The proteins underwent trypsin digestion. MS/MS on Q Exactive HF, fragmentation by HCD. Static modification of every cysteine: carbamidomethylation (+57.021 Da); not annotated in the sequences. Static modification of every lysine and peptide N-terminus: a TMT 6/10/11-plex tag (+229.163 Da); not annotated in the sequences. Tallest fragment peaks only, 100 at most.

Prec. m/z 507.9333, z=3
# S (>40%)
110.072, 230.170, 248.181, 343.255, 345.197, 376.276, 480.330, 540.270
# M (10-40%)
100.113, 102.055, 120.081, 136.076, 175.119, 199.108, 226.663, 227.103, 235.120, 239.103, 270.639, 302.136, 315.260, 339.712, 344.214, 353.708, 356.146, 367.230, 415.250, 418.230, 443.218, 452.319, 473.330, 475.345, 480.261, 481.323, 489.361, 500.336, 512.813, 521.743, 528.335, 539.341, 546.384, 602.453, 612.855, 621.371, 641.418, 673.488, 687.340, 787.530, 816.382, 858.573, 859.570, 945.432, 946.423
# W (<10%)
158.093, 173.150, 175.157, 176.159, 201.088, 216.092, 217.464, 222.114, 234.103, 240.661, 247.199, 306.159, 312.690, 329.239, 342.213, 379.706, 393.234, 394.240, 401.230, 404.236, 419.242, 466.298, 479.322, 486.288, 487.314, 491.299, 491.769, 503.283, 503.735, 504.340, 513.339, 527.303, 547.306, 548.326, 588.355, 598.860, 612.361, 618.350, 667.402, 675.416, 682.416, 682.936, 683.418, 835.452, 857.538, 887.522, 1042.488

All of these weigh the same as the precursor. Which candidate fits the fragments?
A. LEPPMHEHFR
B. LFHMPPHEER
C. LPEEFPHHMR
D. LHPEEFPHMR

Best fit: D
How many b and y ions match? 2 for A, 2 for B, 5 for C and 17 for D.

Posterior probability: 0.99
Matched peaks: 175.119 [y1] | 306.159 [y2] | 443.218 [y3] | 222.114 [y3++] | 540.270 [y4] | 270.639 [y4++] | 687.340 [y5] | 816.382 [y6] | 945.432 [y7] | 1042.488 [y8] | 521.743 [y8++] | 343.255 [b1] | 240.661 [b2++] | 353.708 [b4++] | 835.452 [b5] | 418.230 [b5++] | 491.769 [b6++] | 158.093 [y1-NH3] | 315.260 [a1] | 452.319 [a2] | 356.146 [internal PEE] | 102.055 [imm E] | 110.072 [imm H] | 120.081 [imm F] | 230.170 [cleaved tag]